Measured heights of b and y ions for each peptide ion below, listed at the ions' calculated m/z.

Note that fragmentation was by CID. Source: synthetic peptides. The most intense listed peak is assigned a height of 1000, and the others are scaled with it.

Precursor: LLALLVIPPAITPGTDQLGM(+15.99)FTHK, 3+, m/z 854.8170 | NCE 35
284.1717 (rel. 2) <y2>
298.2125 (rel. 13) <b3>
340.1653 (rel. 4) <y5^2>
385.2194 (rel. 5) <y3>
411.2966 (rel. 35) <b4>
425.2180 (rel. 4) <y7^2>
489.2473 (rel. 2) <y8^2>
524.3807 (rel. 52) <b5>
532.2878 (rel. 1) <y4>
597.2846 (rel. 2) <y10^2>
623.4490 (rel. 165) <b6>
674.3217 (rel. 3) <y12^2>
679.3232 (rel. 8) <y5>
724.8456 (rel. 16) <y13^2>
736.3447 (rel. 170) <y6>
736.5331 (rel. 170) <b7>
781.3876 (rel. 22) <y14^2>
816.9061 (rel. 18) <y15^2>
833.5859 (rel. 26) <b8>
849.4287 (rel. 1) <y7>
865.4326 (rel. 7) <y16^2>
913.9589 (rel. 1000) <y17^2>
930.6387 (rel. 3) <b9>
970.5009 (rel. 419) <y18^2>
977.4873 (rel. 9) <y8>
1001.6758 (rel. 11) <b10>
1020.0352 (rel. 368) <y19^2>
1076.5771 (rel. 139) <y20^2>
1092.5143 (rel. 5) <y9>
1114.7599 (rel. 2) <b11>
1133.1193 (rel. 26) <y21^2>
1168.6378 (rel. 29) <y22^2>
1193.5619 (rel. 9) <y10>
1208.6691 (rel. 6) <b23^2>
1215.8075 (rel. 3) <b12>
1250.5834 (rel. 3) <y11>
1312.8602 (rel. 2) <b13>
1347.6361 (rel. 4) <y12>
1369.8817 (rel. 1) <b14>
1448.6838 (rel. 5) <y13>
1561.7679 (rel. 3) <y14>
1585.9563 (rel. 1) <b16>
1632.8051 (rel. 1) <y15>
1714.0149 (rel. 1) <b17>
1826.9105 (rel. 1) <y17>
1827.0990 (rel. 1) <b18>

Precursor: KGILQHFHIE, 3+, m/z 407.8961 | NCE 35
148.0604 (rel. 339) <y1>
150.1075 (rel. 1) <b3^2>
186.1237 (rel. 10) <b2>
206.6496 (rel. 6) <b4^2>
261.1445 (rel. 497) <y2>
270.6788 (rel. 12) <b5^2>
273.1396 (rel. 8) <y4^2>
299.2078 (rel. 23) <b3>
339.2083 (rel. 89) <b6^2>
341.6690 (rel. 134) <y5^2>
398.2034 (rel. 233) <y3>
412.2918 (rel. 53) <b4>
462.2403 (rel. 83) <y7^2>
481.2720 (rel. 1000) <b8^2>
518.7823 (rel. 90) <y8^2>
537.8140 (rel. 826) <b9^2>
540.3504 (rel. 40) <b5>
545.2719 (rel. 227) <y4>
547.2931 (rel. 994) <y9^2>
677.4093 (rel. 9) <b6>
682.3307 (rel. 132) <y5>
810.3893 (rel. 12) <y6>
824.4777 (rel. 15) <b7>
923.4734 (rel. 12) <y7>
961.5366 (rel. 6) <b8>

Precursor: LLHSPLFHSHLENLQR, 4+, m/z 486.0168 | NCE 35
152.0924 (rel. 5) <y2^2>
175.1190 (rel. 55) <y1>
182.6208 (rel. 2) <b3^2>
208.6344 (rel. 22) <y3^2>
226.1368 (rel. 22) <b4^2>
227.1754 (rel. 217) <b2>
265.6559 (rel. 27) <y4^2>
274.6632 (rel. 15) <b5^2>
303.1775 (rel. 209) <y2>
330.1772 (rel. 11) <y5^2>
331.2052 (rel. 40) <b6^2>
344.8590 (rel. 3) <b9^3>
364.2343 (rel. 246) <b3>
378.5319 (rel. 265) <y9^3>
386.7192 (rel. 233) <y6^2>
404.7394 (rel. 40) <b7^2>
416.2616 (rel. 167) <y3>
427.5547 (rel. 214) <y10^3>
428.2400 (rel. 125) <b11^3>
451.2664 (rel. 56) <b4>
455.2487 (rel. 42) <y7^2>
465.2494 (rel. 115) <y11^3>
471.2542 (rel. 344) <b12^3>
473.2689 (rel. 216) <b8^2>
497.6003 (rel. 157) <y12^3>
498.7647 (rel. 263) <y8^2>
509.2685 (rel. 132) <b13^3>
516.7849 (rel. 20) <b9^2>
530.3045 (rel. 786) <y4>
546.9632 (rel. 69) <b14^3>
548.3191 (rel. 46) <b5>
567.2941 (rel. 1000) <y9^2>
585.3143 (rel. 603) <b10^2>
589.6494 (rel. 42) <b15^3>
609.9919 (rel. 280) <y15^3>
640.8284 (rel. 538) <y10^2>
641.8564 (rel. 327) <b11^2>
659.3471 (rel. 239) <y5>
661.4032 (rel. 143) <b6>
697.3704 (rel. 119) <y11^2>
706.3777 (rel. 123) <b12^2>
745.8968 (rel. 565) <y12^2>
763.3992 (rel. 257) <b13^2>
772.4312 (rel. 83) <y6>
789.4128 (rel. 218) <y13^2>
808.4716 (rel. 58) <b7>
819.9412 (rel. 20) <b14^2>
857.9423 (rel. 1) <y14^2>
909.4901 (rel. 38) <y7>
945.5305 (rel. 5) <b8>
996.5221 (rel. 30) <y8>
1032.5625 (rel. 11) <b9>
1133.5811 (rel. 1) <y9>
1169.6215 (rel. 1) <b10>

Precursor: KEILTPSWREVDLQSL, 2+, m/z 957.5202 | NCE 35
347.1925 (rel. 9) <y3>
371.2289 (rel. 51) <b3>
460.2766 (rel. 18) <y4>
478.2660 (rel. 3) <b8^2>
480.2614 (rel. 2) <y8^2>
484.3130 (rel. 66) <b4>
556.3166 (rel. 13) <b9^2>
573.3011 (rel. 2) <y9^2>
575.3035 (rel. 6) <y5>
585.3607 (rel. 170) <b5>
620.8379 (rel. 8) <b10^2>
665.3435 (rel. 9) <y11^2>
670.3721 (rel. 19) <b11^2>
674.3719 (rel. 6) <y6>
682.4134 (rel. 38) <b6>
715.8674 (rel. 17) <y12^2>
727.8856 (rel. 114) <b12^2>
769.4454 (rel. 21) <b7>
772.4094 (rel. 13) <y13^2>
784.4276 (rel. 83) <b13^2>
803.4146 (rel. 5) <y7>
848.4568 (rel. 419) <b14^2>
891.9729 (rel. 253) <b15^2>
893.4727 (rel. 58) <y15^2>
959.5156 (rel. 1) <y8>
1111.6259 (rel. 93) <b9>
1145.5950 (rel. 37) <y9>
1232.6270 (rel. 41) <y10>
1240.6685 (rel. 33) <b10>
1329.6797 (rel. 1000) <y11>
1339.7368 (rel. 99) <b11>
1430.7274 (rel. 279) <y12>
1454.7638 (rel. 185) <b12>
1543.8115 (rel. 105) <y13>
1567.8479 (rel. 80) <b13>
1656.8955 (rel. 62) <y14>
1695.9065 (rel. 4) <b14>
1785.9381 (rel. 25) <y15>

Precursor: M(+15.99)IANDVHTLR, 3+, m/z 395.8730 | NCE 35
175.1190 (rel. 12) <y1>
195.1290 (rel. 2) <y3^2>
261.1267 (rel. 73) <b2>
263.6584 (rel. 129) <y4^2>
288.2030 (rel. 10) <y2>
313.1927 (rel. 565) <y5^2>
332.1638 (rel. 25) <b3>
370.7061 (rel. 25) <y6^2>
389.2507 (rel. 96) <y3>
399.1842 (rel. 1) <b7^2>
427.7276 (rel. 94) <y7^2>
446.2068 (rel. 9) <b4>
449.7080 (rel. 3) <b8^2>
463.2462 (rel. 1000) <y8^2>
506.2500 (rel. 10) <b9^2>
519.7881 (rel. 94) <y9^2>
526.3096 (rel. 45) <y4>
561.2337 (rel. 139) <b5>
625.3780 (rel. 7) <y5>
660.3021 (rel. 8) <b6>
740.4050 (rel. 3) <y6>
797.3610 (rel. 1) <b7>
854.4479 (rel. 1) <y7>

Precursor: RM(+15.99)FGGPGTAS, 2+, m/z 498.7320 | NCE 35
177.0870 (rel. 119) <y2>
278.1347 (rel. 23) <y3>
283.1312 (rel. 2) <b5^2>
304.1438 (rel. 50) <b2>
331.6576 (rel. 5) <b6^2>
335.1561 (rel. 4) <y4>
360.1683 (rel. 16) <b7^2>
410.6922 (rel. 516) <b8^2>
432.2089 (rel. 357) <y5>
446.2107 (rel. 1000) <b9^2>
451.2122 (rel. 71) <b3>
508.2337 (rel. 60) <b4>
546.2518 (rel. 60) <y7>
565.2551 (rel. 213) <b5>
662.3079 (rel. 9) <b6>
693.3203 (rel. 50) <y8>
719.3293 (rel. 88) <b7>
820.3770 (rel. 518) <b8>
840.3557 (rel. 2) <y9>
891.4141 (rel. 27) <b9>